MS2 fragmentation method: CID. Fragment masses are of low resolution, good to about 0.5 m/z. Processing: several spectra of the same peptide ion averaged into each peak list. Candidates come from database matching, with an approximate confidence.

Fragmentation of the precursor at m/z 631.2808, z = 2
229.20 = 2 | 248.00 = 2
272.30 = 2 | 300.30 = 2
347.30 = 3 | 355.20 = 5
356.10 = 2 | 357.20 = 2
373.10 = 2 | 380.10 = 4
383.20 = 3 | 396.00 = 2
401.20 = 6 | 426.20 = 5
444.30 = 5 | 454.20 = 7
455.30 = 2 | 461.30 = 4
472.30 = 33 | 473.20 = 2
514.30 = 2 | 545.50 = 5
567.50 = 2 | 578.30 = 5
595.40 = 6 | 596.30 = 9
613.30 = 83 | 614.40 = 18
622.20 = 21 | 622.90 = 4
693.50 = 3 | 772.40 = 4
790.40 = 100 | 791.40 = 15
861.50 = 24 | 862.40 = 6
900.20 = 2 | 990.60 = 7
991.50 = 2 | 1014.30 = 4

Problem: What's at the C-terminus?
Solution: K = lysine.

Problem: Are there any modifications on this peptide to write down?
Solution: None.

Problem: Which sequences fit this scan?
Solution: GDVEAPGSDADTK (almost certain)

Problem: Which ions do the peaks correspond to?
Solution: 693.50: y7, 347.30: y7^2+, 790.40: y8, 861.50: y9, 990.60: y10, 545.50: y11^2+, 272.30: b3, 401.20: b4, 472.30: b5, 772.40: y8-18, 383.20: b4-18, 454.20: b5-18, 444.30: a5, 622.20: precursor-18^2+, 455.30: b5-18 M+1, 473.20: b5 M+1, 791.40: y8 M+1, 862.40: y9 M+1, 991.50: y10 M+1

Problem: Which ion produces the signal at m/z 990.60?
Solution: m/z 990.60 is assigned as y10, that is, the last 10 residues (EAPGSDADTK), charge 1+.